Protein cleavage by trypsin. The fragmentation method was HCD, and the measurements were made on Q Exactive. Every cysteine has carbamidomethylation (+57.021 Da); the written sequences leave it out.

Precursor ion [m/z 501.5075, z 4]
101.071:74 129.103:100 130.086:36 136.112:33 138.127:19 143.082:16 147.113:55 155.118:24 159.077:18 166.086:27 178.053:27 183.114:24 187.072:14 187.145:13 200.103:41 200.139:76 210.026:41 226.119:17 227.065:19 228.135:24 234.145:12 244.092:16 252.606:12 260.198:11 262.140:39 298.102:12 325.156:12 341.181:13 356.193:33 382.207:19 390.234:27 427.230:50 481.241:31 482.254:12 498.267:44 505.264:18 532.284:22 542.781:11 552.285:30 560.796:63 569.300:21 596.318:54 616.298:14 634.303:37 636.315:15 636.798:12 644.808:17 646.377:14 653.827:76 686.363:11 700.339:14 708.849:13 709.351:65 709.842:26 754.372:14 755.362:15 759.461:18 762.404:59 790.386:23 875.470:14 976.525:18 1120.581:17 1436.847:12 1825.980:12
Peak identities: y1 (147.11) | y2 (262.14) | y3 (390.23) | y4 (505.26) | y5 (634.30) | y6 (762.40) | y8 (976.53) | y9++ (532.28) | y10 (1120.58) | y10++ (560.80) | y11++ (596.32) | y12++ (653.83) | b2 (228.14) | b3 (356.19) | b4 (427.23) | b5 (498.27) | b6 (569.30) | y1-H2O (129.10) | y1-NH3 (130.09) | y5-H2O (616.30) | y13-H2O++ (708.85) | y13-NH3++ (709.35) | b5-NH3 (481.24) | b6-NH3 (552.29) | a2 (200.14) | internal-AA (143.08) | internal-DA-CO (159.08) | internal-DA (187.07) | internal-QA (200.10) | internal-QD (244.09) | immonium Q (101.07)
Top candidate: NLQAAAQDAGSTIKEDKDK (confidence 99%)
Modified residues: none; Calculated monoisotopic mass: 2001.9967 Da; Mass error: +2.1 ppm; Intensity explained: 68%; Bonds covered: 16 of 18; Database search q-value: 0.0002; Neutral mass: 2002.001 Da; Stretches of unproven order: N1-L2, T12-I13